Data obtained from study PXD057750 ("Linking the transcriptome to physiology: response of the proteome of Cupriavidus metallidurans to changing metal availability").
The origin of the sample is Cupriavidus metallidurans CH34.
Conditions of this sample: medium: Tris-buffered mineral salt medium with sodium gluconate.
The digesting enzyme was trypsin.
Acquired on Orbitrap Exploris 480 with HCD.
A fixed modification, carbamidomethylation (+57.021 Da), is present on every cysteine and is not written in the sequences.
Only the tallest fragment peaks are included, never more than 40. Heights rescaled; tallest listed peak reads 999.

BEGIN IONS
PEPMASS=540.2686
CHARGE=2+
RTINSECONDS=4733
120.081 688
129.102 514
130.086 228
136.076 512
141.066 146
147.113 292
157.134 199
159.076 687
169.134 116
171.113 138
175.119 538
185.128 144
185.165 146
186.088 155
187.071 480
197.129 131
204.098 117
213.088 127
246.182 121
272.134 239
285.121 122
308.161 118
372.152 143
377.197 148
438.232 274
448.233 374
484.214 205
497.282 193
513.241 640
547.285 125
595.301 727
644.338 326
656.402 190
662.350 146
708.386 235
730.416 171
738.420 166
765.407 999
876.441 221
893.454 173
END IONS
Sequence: DAQGLFAMAR, 0.99
Precursor mass error: -0.3 ppm; Cleavages seen: 7 of 9; Protein: Metallo-beta-lactamase putative exported protein (Rmet_5335, Q1LCD2); Residues: 205-214; Taxon: Cupriavidus metallidurans; Observed mass: 1078.523 Da; Residues the ladder does not order: D1-A2, M8-A9
Peaks accounted for: 175.119: y1 +R; 377.197: y3 +MA; 448.233: y4 +A; 595.301: y5 +F; 708.386: y6 +L; 765.407: y7 +G; 187.071: b2 +DA; 372.152: b4 +QG; 876.441: y8-NH3; 159.076: a2; 171.113: internal GL; 186.088: internal QG; 120.081: imm. F